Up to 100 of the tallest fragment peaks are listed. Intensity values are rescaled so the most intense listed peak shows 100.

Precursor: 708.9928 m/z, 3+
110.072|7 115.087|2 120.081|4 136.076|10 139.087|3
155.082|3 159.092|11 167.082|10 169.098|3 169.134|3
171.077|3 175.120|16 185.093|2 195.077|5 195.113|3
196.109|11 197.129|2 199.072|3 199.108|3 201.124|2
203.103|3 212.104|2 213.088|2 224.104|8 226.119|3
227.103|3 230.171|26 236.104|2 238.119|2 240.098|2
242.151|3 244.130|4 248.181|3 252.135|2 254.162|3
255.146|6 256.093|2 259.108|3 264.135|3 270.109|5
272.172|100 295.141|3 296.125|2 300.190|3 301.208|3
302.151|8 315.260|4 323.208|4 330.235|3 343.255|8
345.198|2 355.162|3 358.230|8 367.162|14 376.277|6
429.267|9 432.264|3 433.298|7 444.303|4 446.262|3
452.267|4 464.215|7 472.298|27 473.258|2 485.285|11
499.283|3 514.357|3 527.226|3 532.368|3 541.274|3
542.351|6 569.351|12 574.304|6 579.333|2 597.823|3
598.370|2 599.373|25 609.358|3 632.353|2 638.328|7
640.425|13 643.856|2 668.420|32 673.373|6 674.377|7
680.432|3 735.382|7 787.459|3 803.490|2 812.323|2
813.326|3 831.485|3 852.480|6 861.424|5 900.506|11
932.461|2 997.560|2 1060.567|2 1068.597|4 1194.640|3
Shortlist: {"(tmt)-LEPVYS(ph)PAGS(ph)PPPGDPR": "99%"}
Molecular formula: C86[13C]4H140N21[15N]O33P2; Calculated monoisotopic mass: 2123.9533 Da; Mass error: +1.5 ppm; Bonds covered: 10 of 16; Protein match: Ribosomal protein S6 kinase alpha-4 (Rps6ka4, Q9Z2B9); Residues: 338-354
Peak annotations: y2+ = 272.172; b4+ = 668.420; b2+ = 472.298; tag ion = 230.171; y1+ = 175.120; int PPGD = 367.162; a4+ = 640.425; b3+ = 569.351; b6-H3PO4+ = 900.506; Y immonium = 136.076; b1+ = 343.255; int PPPGD = 464.215; y7+ = 735.382; y6+ = 638.328; y2-NH3+ = 255.146; int PGD = 270.109; y9-H3PO4+ = 861.424; b8-H3PO4+ = 1068.597; a2+ = 444.303; a1+ = 315.260; y2-H2O+ = 254.162; int EP-CO = 199.108; int PA = 169.098; y5+ = 541.274; int PAG = 226.119; b5+ = 831.485; int PV-CO = 169.134; int EP = 227.103; int PP = 195.113; int PG = 155.082; int DP = 213.088; int PV = 197.129; a5+ = 803.490; b7-H3PO4+ = 997.560; int PPG = 252.135; int DP-CO = 185.093; y10-H3PO4+ = 932.461

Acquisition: Material from Mus musculus was analysed. Experimental condition: strain: C57BL/6J; material: pancreatic islets.